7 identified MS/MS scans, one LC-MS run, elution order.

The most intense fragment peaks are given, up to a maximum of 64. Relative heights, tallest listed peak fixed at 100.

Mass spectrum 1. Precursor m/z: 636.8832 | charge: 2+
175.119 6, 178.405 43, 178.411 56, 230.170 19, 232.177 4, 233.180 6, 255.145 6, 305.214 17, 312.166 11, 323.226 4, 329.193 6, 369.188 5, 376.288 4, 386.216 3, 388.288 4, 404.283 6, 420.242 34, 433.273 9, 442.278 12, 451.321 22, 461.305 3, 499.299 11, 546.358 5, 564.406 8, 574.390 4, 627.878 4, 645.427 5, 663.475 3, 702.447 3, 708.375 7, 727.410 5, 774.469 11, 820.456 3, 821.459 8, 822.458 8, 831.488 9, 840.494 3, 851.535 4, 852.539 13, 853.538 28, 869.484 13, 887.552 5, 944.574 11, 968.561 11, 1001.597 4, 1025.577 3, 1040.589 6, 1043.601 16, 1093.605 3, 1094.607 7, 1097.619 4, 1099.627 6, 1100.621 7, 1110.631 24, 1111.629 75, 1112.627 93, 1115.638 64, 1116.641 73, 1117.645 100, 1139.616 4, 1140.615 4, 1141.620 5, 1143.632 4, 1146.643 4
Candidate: (+304.21)-VGIQELGPR
Match confidence: strong, 90%
Peaks accounted for:
175.119 6 <y1>, 178.405 43 <n/a>, 178.411 56 <n/a>, 230.170 19 <n/a>, 232.177 4 <n/a>, 233.180 6 <n/a>, 255.145 6 <y2-NH3>, 305.214 17 <cleaved tag>, 312.166 11 <y3-NH3>, 323.226 4 <n/a>, 329.193 6 <y3>, 369.188 5 <n/a>, 376.288 4 <a1>, 386.216 3 <n/a>, 388.288 4 <n/a>, 404.283 6 <b1>, 420.242 34 <n/a>, 433.273 9 <n/a>, 442.278 12 <y4>, 451.321 22 <n/a>, 461.305 3 <b2>, 499.299 11 <n/a>, 546.358 5 <n/a>, 564.406 8 <n/a>, 574.390 4 <b3>, 627.878 4 <p-H2O(2+)>, 645.427 5 <n/a>, 663.475 3 <n/a>, 702.447 3 <b4>, 708.375 7 <n/a>, 727.410 5 <n/a>, 774.469 11 <n/a>, 820.456 3 <n/a>, 821.459 8 <n/a>, 822.458 8 <n/a>, 831.488 9 <b5>, 840.494 3 <n/a>, 851.535 4 <n/a>, 852.539 13 <n/a>, 853.538 28 <n/a>, 869.484 13 <y8>, 887.552 5 <n/a>, 944.574 11 <b6>, 968.561 11 <n/a>, 1001.597 4 <b7>, 1025.577 3 <n/a>, 1040.589 6 <n/a>, 1043.601 16 <n/a>, 1093.605 3 <n/a>, 1094.607 7 <n/a>, 1097.619 4 <n/a>, 1099.627 6 <n/a>, 1100.621 7 <n/a>, 1110.631 24 <n/a>, 1111.629 75 <n/a>, 1112.627 93 <n/a>, 1115.638 64 <n/a>, 1116.641 73 <n/a>, 1117.645 100 <n/a>, 1139.616 4 <n/a>, 1140.615 4 <n/a>, 1141.620 5 <n/a>, 1143.632 4 <n/a>, 1146.643 4 <n/a>

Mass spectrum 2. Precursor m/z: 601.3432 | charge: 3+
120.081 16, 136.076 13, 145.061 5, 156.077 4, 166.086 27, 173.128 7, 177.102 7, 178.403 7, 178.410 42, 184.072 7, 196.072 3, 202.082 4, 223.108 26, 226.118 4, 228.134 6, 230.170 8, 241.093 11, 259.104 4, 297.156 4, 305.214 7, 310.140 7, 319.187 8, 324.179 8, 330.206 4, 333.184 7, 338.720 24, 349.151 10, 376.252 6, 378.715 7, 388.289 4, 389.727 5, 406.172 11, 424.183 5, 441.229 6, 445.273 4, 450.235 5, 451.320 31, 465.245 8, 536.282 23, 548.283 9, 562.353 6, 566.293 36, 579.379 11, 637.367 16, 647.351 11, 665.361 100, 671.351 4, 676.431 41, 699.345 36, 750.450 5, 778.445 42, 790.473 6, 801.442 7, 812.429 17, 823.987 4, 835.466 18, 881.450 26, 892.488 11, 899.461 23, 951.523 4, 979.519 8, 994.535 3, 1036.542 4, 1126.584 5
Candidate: (+304.21)-AC(+57.02)YLSINPQK(+304.21)
Match confidence: very strong, 99%
Peaks accounted for:
120.081 16 <n/a>, 136.076 13 <Imm-Y>, 145.061 5 <n/a>, 156.077 4 <n/a>, 166.086 27 <n/a>, 173.128 7 <n/a>, 177.102 7 <n/a>, 178.403 7 <n/a>, 178.410 42 <n/a>, 184.072 7 <n/a>, 196.072 3 <n/a>, 202.082 4 <n/a>, 223.108 26 <n/a>, 226.118 4 <n/a>, 228.134 6 <n/a>, 230.170 8 <n/a>, 241.093 11 <n/a>, 259.104 4 <n/a>, 297.156 4 <n/a>, 305.214 7 <cleaved tag>, 310.140 7 <n/a>, 319.187 8 <n/a>, 324.179 8 <n/a>, 330.206 4 <y3-NH3(2+)>, 333.184 7 <n/a>, 338.720 24 <y3(2+)>, 349.151 10 <n/a>, 376.252 6 <b1>, 378.715 7 <n/a>, 388.289 4 <n/a>, 389.727 5 <n/a>, 406.172 11 <n/a>, 424.183 5 <n/a>, 441.229 6 <n/a>, 445.273 4 <n/a>, 450.235 5 <n/a>, 451.320 31 <y1>, 465.245 8 <n/a>, 536.282 23 <b2>, 548.283 9 <n/a>, 562.353 6 <y2-NH3>, 566.293 36 <n/a>, 579.379 11 <y2>, 637.367 16 <n/a>, 647.351 11 <n/a>, 665.361 100 <n/a>, 671.351 4 <a3>, 676.431 41 <y3>, 699.345 36 <b3>, 750.450 5 <n/a>, 778.445 42 <n/a>, 790.473 6 <y4>, 801.442 7 <n/a>, 812.429 17 <b4>, 823.987 4 <n/a>, 835.466 18 <n/a>, 881.450 26 <b5-H2O>, 892.488 11 <n/a>, 899.461 23 <b5>, 951.523 4 <n/a>, 979.519 8 <n/a>, 994.535 3 <b6-H2O>, 1036.542 4 <n/a>, 1126.584 5 <b7>

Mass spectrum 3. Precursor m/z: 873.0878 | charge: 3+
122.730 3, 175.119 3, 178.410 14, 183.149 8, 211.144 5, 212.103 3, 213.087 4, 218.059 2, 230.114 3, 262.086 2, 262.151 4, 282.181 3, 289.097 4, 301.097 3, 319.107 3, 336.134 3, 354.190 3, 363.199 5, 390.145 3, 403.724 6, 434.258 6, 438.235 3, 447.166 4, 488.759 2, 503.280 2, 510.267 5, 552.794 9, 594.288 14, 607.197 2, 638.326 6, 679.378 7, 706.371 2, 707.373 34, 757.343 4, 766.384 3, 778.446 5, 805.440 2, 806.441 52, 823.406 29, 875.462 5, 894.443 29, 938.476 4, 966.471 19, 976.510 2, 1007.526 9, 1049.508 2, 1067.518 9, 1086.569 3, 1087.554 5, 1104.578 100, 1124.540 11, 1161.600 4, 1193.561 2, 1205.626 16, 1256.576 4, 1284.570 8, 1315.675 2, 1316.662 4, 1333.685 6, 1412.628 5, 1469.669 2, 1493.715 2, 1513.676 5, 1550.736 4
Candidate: (+304.21)-EC(+57.02)LVC(+57.02)TGC(+57.02)QTPLAGQQFTSR
Match confidence: very strong, 99%
Peaks accounted for:
122.730 3 <n/a>, 175.119 3 <y1>, 178.410 14 <n/a>, 183.149 8 <internal PL-CO>, 211.144 5 <internal PL>, 212.103 3 <internal QT-H2O>, 213.087 4 <n/a>, 218.059 2 <internal GC(+57.02)>, 230.114 3 <internal QT>, 262.086 2 <internal C(+57.02)T>, 262.151 4 <y2>, 282.181 3 <internal PLA>, 289.097 4 <internal C(+57.02)Q>, 301.097 3 <internal C(+57.02)TG-H2O>, 319.107 3 <internal C(+57.02)TG>, 336.134 3 <n/a>, 354.190 3 <n/a>, 363.199 5 <y3>, 390.145 3 <internal C(+57.02)QT>, 403.724 6 <n/a>, 434.258 6 <b1>, 438.235 3 <n/a>, 447.166 4 <internal TGC(+57.02)Q>, 488.759 2 <n/a>, 503.280 2 <n/a>, 510.267 5 <y4>, 552.794 9 <y10(2+)>, 594.288 14 <b2>, 607.197 2 <n/a>, 638.326 6 <y5>, 679.378 7 <a3>, 706.371 2 <n/a>, 707.373 34 <b3>, 757.343 4 <n/a>, 766.384 3 <y6>, 778.446 5 <a4>, 805.440 2 <n/a>, 806.441 52 <b4>, 823.406 29 <y7>, 875.462 5 <n/a>, 894.443 29 <y8>, 938.476 4 <a5>, 966.471 19 <b5>, 976.510 2 <n/a>, 1007.526 9 <y9>, 1049.508 2 <b6-H2O>, 1067.518 9 <b6>, 1086.569 3 <y10-H2O>, 1087.554 5 <y10-NH3>, 1104.578 100 <y10>, 1124.540 11 <b7>, 1161.600 4 <n/a>, 1193.561 2 <n/a>, 1205.626 16 <y11>, 1256.576 4 <a8>, 1284.570 8 <b8>, 1315.675 2 <y12-H2O>, 1316.662 4 <y12-NH3>, 1333.685 6 <y12>, 1412.628 5 <b9>, 1469.669 2 <n/a>, 1493.715 2 <y13>, 1513.676 5 <b10>, 1550.736 4 <y14>

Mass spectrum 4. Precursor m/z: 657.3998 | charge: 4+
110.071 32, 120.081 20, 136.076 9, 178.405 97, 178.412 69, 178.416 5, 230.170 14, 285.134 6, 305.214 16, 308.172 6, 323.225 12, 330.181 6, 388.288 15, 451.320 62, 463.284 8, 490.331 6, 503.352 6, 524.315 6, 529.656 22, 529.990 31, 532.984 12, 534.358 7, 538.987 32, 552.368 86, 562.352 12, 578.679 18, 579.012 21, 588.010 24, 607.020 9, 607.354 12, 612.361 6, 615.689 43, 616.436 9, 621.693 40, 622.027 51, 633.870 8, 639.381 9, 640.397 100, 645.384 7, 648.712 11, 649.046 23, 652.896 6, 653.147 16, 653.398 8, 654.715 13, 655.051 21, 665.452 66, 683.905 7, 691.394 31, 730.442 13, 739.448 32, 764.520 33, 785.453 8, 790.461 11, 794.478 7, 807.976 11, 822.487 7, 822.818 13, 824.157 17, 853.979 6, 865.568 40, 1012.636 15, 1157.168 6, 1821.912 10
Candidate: (+304.21)-TGVEVGK(+304.21)PTHFTVLTK(+304.21)
Match confidence: very strong, 99%
Peaks accounted for:
110.071 32 <Imm-H>, 120.081 20 <Imm-F>, 136.076 9 <n/a>, 178.405 97 <n/a>, 178.412 69 <n/a>, 178.416 5 <n/a>, 230.170 14 <n/a>, 285.134 6 <internal HF>, 305.214 16 <cleaved tag>, 308.172 6 <n/a>, 323.225 12 <n/a>, 330.181 6 <n/a>, 388.288 15 <n/a>, 451.320 62 <y1>, 463.284 8 <b2>, 490.331 6 <internal GK(+304.21)>, 503.352 6 <n/a>, 524.315 6 <n/a>, 529.656 22 <n/a>, 529.990 31 <n/a>, 532.984 12 <n/a>, 534.358 7 <a3>, 538.987 32 <b10(3+)>, 552.368 86 <y2>, 562.352 12 <b3>, 578.679 18 <n/a>, 579.012 21 <n/a>, 588.010 24 <b11(3+)>, 607.020 9 <n/a>, 607.354 12 <n/a>, 612.361 6 <n/a>, 615.689 43 <n/a>, 616.436 9 <n/a>, 621.693 40 <b12(3+)>, 622.027 51 <b12(3+) 13C>, 633.870 8 <n/a>, 639.381 9 <n/a>, 640.397 100 <b7(2+)>, 645.384 7 <n/a>, 648.712 11 <n/a>, 649.046 23 <n/a>, 652.896 6 <p-H2O(4+)>, 653.147 16 <p-NH3(4+)>, 653.398 8 <p-NH3(4+) 13C>, 654.715 13 <b13(3+)>, 655.051 21 <b13(3+) 13C>, 665.452 66 <y3>, 683.905 7 <n/a>, 691.394 31 <b4>, 730.442 13 <b9-H2O(2+)>, 739.448 32 <b9(2+)>, 764.520 33 <y4>, 785.453 8 <n/a>, 790.461 11 <b5>, 794.478 7 <n/a>, 807.976 11 <b10(2+)>, 822.487 7 <n/a>, 822.818 13 <n/a>, 824.157 17 <n/a>, 853.979 6 <n/a>, 865.568 40 <y5>, 1012.636 15 <y6>, 1157.168 6 <n/a>, 1821.912 10 <n/a>

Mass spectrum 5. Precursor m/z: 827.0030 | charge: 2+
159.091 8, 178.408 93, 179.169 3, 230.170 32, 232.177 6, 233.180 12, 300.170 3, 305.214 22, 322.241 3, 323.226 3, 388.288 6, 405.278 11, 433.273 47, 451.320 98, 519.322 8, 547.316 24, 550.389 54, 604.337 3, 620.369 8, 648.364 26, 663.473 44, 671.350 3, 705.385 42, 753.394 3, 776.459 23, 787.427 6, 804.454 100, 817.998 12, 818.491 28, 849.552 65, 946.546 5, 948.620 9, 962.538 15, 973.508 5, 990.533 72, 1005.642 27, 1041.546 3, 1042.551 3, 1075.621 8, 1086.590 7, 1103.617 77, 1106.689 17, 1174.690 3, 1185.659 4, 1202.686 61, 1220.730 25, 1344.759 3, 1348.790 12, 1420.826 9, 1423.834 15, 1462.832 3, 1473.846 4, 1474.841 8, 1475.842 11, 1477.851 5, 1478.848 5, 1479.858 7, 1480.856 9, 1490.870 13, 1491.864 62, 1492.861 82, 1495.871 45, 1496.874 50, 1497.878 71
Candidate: (+304.21)-QNTGVWLVK(+304.21)
Match confidence: very strong, 99%
Peaks accounted for:
159.091 8 <Imm-W>, 178.408 93 <n/a>, 179.169 3 <n/a>, 230.170 32 <n/a>, 232.177 6 <n/a>, 233.180 12 <n/a>, 300.170 3 <internal WL>, 305.214 22 <cleaved tag>, 322.241 3 <n/a>, 323.226 3 <n/a>, 388.288 6 <n/a>, 405.278 11 <a1>, 433.273 47 <b1>, 451.320 98 <y1>, 519.322 8 <a2>, 547.316 24 <b2>, 550.389 54 <y2>, 604.337 3 <n/a>, 620.369 8 <a3>, 648.364 26 <b3>, 663.473 44 <y3>, 671.350 3 <n/a>, 705.385 42 <b4>, 753.394 3 <n/a>, 776.459 23 <a5>, 787.427 6 <b5-NH3>, 804.454 100 <b5>, 817.998 12 <p-H2O(2+)>, 818.491 28 <p-NH3(2+)>, 849.552 65 <y4>, 946.546 5 <n/a>, 948.620 9 <y5>, 962.538 15 <a6>, 973.508 5 <b6-NH3>, 990.533 72 <b6>, 1005.642 27 <y6>, 1041.546 3 <n/a>, 1042.551 3 <n/a>, 1075.621 8 <a7>, 1086.590 7 <b7-NH3>, 1103.617 77 <b7>, 1106.689 17 <y7>, 1174.690 3 <a8>, 1185.659 4 <b8-NH3>, 1202.686 61 <b8>, 1220.730 25 <y8>, 1344.759 3 <n/a>, 1348.790 12 <n/a>, 1420.826 9 <n/a>, 1423.834 15 <n/a>, 1462.832 3 <n/a>, 1473.846 4 <n/a>, 1474.841 8 <n/a>, 1475.842 11 <n/a>, 1477.851 5 <n/a>, 1478.848 5 <n/a>, 1479.858 7 <n/a>, 1480.856 9 <n/a>, 1490.870 13 <n/a>, 1491.864 62 <n/a>, 1492.861 82 <n/a>, 1495.871 45 <n/a>, 1496.874 50 <n/a>, 1497.878 71 <n/a>

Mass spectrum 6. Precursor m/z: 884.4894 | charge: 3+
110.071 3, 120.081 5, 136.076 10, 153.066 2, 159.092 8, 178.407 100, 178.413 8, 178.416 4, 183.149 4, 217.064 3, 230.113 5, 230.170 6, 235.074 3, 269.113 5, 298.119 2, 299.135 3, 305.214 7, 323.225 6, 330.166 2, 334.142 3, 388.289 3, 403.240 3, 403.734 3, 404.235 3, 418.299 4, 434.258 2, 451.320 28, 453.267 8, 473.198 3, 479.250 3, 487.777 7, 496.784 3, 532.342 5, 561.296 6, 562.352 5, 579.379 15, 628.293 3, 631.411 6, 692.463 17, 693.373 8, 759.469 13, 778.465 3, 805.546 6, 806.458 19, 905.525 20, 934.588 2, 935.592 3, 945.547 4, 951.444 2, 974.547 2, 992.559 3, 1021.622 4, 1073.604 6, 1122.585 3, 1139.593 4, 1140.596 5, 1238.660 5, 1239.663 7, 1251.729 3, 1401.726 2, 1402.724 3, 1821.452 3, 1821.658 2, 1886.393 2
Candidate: (+304.21)-ETTGIVSM(+15.99)VYTQSEILQK(+304.21)
Match confidence: very strong, 99%
Peaks accounted for:
110.071 3 <n/a>, 120.081 5 <n/a>, 136.076 10 <Imm-Y>, 153.066 2 <n/a>, 159.092 8 <n/a>, 178.407 100 <n/a>, 178.413 8 <n/a>, 178.416 4 <n/a>, 183.149 4 <n/a>, 217.064 3 <n/a>, 230.113 5 <n/a>, 230.170 6 <n/a>, 235.074 3 <n/a>, 269.113 5 <n/a>, 298.119 2 <n/a>, 299.135 3 <n/a>, 305.214 7 <cleaved tag>, 323.225 6 <n/a>, 330.166 2 <internal SEI>, 334.142 3 <internal VSM(+15.99)>, 388.289 3 <n/a>, 403.240 3 <n/a>, 403.734 3 <n/a>, 404.235 3 <n/a>, 418.299 4 <n/a>, 434.258 2 <b1>, 451.320 28 <y1>, 453.267 8 <n/a>, 473.198 3 <n/a>, 479.250 3 <n/a>, 487.777 7 <n/a>, 496.784 3 <n/a>, 532.342 5 <n/a>, 561.296 6 <n/a>, 562.352 5 <y2-NH3>, 579.379 15 <y2>, 628.293 3 <n/a>, 631.411 6 <n/a>, 692.463 17 <y3>, 693.373 8 <b4>, 759.469 13 <n/a>, 778.465 3 <a5>, 805.546 6 <y4>, 806.458 19 <b5>, 905.525 20 <b6>, 934.588 2 <y5>, 935.592 3 <n/a>, 945.547 4 <n/a>, 951.444 2 <n/a>, 974.547 2 <b7-H2O>, 992.559 3 <b7>, 1021.622 4 <y6>, 1073.604 6 <n/a>, 1122.585 3 <n/a>, 1139.593 4 <b8>, 1140.596 5 <b8 13C>, 1238.660 5 <b9>, 1239.663 7 <b9 13C>, 1251.729 3 <n/a>, 1401.726 2 <b10>, 1402.724 3 <b10 13C>, 1821.452 3 <n/a>, 1821.658 2 <n/a>, 1886.393 2 <n/a>

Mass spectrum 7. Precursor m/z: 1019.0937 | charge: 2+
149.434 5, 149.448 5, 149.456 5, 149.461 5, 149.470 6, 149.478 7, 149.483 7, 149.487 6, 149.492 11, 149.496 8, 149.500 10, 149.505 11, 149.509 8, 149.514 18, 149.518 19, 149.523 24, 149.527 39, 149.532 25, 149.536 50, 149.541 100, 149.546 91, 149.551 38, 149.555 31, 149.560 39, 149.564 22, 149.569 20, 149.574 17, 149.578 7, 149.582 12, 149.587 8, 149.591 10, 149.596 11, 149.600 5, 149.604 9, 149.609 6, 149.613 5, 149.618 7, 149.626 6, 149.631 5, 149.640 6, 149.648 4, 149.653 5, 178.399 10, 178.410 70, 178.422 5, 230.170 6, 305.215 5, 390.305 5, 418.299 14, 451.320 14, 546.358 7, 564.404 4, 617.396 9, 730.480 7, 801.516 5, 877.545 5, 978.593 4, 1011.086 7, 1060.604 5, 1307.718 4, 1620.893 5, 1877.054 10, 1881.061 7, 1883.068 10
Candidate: (+304.21)-IQALAEETAQNLK(+304.21)
Match confidence: strong, 90%
Peaks accounted for:
149.434 5 <n/a>, 149.448 5 <n/a>, 149.456 5 <n/a>, 149.461 5 <n/a>, 149.470 6 <n/a>, 149.478 7 <n/a>, 149.483 7 <n/a>, 149.487 6 <n/a>, 149.492 11 <n/a>, 149.496 8 <n/a>, 149.500 10 <n/a>, 149.505 11 <n/a>, 149.509 8 <n/a>, 149.514 18 <n/a>, 149.518 19 <n/a>, 149.523 24 <n/a>, 149.527 39 <n/a>, 149.532 25 <n/a>, 149.536 50 <n/a>, 149.541 100 <n/a>, 149.546 91 <n/a>, 149.551 38 <n/a>, 149.555 31 <n/a>, 149.560 39 <n/a>, 149.564 22 <n/a>, 149.569 20 <n/a>, 149.574 17 <n/a>, 149.578 7 <n/a>, 149.582 12 <n/a>, 149.587 8 <n/a>, 149.591 10 <n/a>, 149.596 11 <n/a>, 149.600 5 <n/a>, 149.604 9 <n/a>, 149.609 6 <n/a>, 149.613 5 <n/a>, 149.618 7 <n/a>, 149.626 6 <n/a>, 149.631 5 <n/a>, 149.640 6 <n/a>, 149.648 4 <n/a>, 149.653 5 <n/a>, 178.399 10 <n/a>, 178.410 70 <n/a>, 178.422 5 <n/a>, 230.170 6 <n/a>, 305.215 5 <cleaved tag>, 390.305 5 <a1>, 418.299 14 <b1>, 451.320 14 <y1>, 546.358 7 <b2>, 564.404 4 <y2>, 617.396 9 <b3>, 730.480 7 <b4>, 801.516 5 <b5>, 877.545 5 <y5>, 978.593 4 <y6>, 1011.086 7 <n/a>, 1060.604 5 <n/a>, 1307.718 4 <y9>, 1620.893 5 <n/a>, 1877.054 10 <n/a>, 1881.061 7 <n/a>, 1883.068 10 <n/a>

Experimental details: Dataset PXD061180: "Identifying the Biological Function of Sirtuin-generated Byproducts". organism=Homo sapiens. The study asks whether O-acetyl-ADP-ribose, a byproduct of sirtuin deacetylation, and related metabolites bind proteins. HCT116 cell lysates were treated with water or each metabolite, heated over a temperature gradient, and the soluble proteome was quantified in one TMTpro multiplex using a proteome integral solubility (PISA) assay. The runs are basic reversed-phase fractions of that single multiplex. HCT116 NP-40 lysates treated 30 min with 1 mM metabolite or water, heated 48-58 °C, soluble fraction pooled, SP3 trypsin/LysC digestion, TMTpro labelling, basic RP fractionation (12 fractions), nanoLC-MS/MS on Orbitrap Fusion Lumos, HCD MS2. Conditions of this sample: strain: HCT116; material: cell lysate; extract: soluble fraction after 48-58 °C heat gradient; multiplexed treatments: water control, O-acetyl-ADP-ribose, ADP-ribose, nicotinamide, NAD, AMP (1 mM each). Digestion: trypsin. Instrument: Orbitrap Fusion Lumos, HCD.